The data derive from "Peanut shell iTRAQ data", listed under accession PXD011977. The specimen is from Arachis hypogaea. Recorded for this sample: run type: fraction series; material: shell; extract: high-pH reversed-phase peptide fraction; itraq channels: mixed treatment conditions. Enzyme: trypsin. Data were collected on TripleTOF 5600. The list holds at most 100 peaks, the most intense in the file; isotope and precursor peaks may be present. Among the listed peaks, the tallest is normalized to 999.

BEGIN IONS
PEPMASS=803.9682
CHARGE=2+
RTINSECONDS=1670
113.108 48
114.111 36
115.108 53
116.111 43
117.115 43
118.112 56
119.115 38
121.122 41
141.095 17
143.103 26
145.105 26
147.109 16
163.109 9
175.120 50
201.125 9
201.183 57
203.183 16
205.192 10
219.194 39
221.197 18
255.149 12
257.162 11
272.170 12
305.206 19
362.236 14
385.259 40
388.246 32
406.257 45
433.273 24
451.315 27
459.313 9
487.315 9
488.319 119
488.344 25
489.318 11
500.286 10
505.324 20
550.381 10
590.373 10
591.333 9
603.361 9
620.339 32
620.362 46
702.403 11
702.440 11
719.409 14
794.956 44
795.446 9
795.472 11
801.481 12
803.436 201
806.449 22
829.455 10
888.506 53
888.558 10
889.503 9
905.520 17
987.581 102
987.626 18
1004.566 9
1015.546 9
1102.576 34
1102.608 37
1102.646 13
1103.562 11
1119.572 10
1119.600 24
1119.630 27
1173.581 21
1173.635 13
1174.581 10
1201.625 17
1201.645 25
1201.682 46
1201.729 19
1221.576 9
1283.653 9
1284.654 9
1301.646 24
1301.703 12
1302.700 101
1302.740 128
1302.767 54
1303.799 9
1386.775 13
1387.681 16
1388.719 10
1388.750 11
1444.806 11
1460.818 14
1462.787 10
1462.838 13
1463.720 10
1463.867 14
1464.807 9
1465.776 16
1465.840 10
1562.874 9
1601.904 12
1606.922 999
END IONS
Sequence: [+304.2054]-TVDVSVVDLTVR
Posterior probability: 99%
Other contenders: none
Elemental formula: C63[13C]7H123N18[15N]O23; Explained intensity: 57%; Backbone bonds with an ion: 8 of 11; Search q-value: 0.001; Neutral mass: 1605.922 Da; Specificity: one end was not made by the enzyme
Peak identities:
175.120  y1
488.319  y4
702.403  y6
801.481  y7
888.506  y8
987.581  y9
1102.608  y10
1201.682  y11
406.257  b1
505.324  b2
620.362  b3
719.409  b4
806.449  b5
905.520  b6
1119.630  b8
257.162  y2-NH3
487.315  b2-H2O
794.956  precursor-H2O^2
795.472  precursor-NH3^2
1606.922  precursor
113.108  reporter
114.111  reporter
115.108  reporter
116.111  reporter
117.115  reporter
118.112  reporter
119.115  reporter
121.122  reporter
489.318  y4 13C
889.503  y8 13C